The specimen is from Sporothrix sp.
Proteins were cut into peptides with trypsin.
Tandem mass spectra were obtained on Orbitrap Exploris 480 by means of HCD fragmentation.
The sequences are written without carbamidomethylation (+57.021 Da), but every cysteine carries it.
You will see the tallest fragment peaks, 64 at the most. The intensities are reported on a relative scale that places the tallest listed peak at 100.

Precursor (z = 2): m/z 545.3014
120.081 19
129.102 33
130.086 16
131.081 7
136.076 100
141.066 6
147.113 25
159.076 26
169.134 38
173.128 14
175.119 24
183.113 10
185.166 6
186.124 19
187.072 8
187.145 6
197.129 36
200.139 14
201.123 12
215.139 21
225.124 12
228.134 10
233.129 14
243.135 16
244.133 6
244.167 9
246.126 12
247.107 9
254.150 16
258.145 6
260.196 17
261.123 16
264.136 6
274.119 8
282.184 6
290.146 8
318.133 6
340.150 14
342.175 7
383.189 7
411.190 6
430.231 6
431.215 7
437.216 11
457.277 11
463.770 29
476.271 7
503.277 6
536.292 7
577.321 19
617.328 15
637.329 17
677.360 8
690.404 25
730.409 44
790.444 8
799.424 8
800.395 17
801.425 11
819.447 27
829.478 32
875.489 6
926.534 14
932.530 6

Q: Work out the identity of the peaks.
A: 129.102 is y1-H2O+ | 130.086 is y1-NH3+ | 136.076 is imm. Y | 147.113 is y1+ | 233.129 is a2+ | 258.145 is y2-H2O+ | 261.123 is b2+ | 342.175 is internal-LNN | 463.770 is y8++ | 503.277 is y4+ | 536.292 is p-H2O++ | 617.328 is y5+ | 730.409 is y6+ | 829.478 is y7+ | 926.534 is y8+

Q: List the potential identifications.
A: YPVLNNLEK
Match confidence: 0.99

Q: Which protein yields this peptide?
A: Protein YOP1 (YOP1, A0ABP0CWT9, Sporothrix eucalyptigena), residues 22 to 30 (shared; other genes: 1).

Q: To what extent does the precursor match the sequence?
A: The calculated m/z equals 545.3006; accordingly, the error equals +1.5 ppm.